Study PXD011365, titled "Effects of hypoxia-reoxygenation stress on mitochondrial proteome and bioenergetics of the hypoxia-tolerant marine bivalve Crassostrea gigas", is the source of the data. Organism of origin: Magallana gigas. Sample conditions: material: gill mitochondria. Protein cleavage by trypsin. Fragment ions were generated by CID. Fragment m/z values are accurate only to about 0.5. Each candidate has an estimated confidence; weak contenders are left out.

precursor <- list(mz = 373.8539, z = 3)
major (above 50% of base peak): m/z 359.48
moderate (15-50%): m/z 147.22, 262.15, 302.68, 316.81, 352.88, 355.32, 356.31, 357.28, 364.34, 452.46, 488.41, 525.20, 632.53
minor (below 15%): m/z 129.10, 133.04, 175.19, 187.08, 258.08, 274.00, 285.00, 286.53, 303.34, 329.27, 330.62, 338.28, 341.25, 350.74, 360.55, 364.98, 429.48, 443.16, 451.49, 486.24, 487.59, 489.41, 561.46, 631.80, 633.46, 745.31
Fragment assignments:
147.22,y1
262.15,y2
488.41,y4
451.49,y7 2+
525.20,y8 2+
632.53,b5
316.81,b5 2+
745.31,b6
487.59,b8 2+
129.10,y1-H2O
338.28,b3-H2O
364.34,b6-H2O 2+
489.41,y4 iso1
633.46,b5 iso1
Ranking:
- AM(+15.99)HEFILDK [99%]
Modifications: oxidation on M2
Molecular formula: C50H78N12O15S
Calculated mass: 1118.5430 Da
Share of listed intensity explained: 34%
Bonds covered: 6 of 8
Precursor neutral mass: 1118.540 Da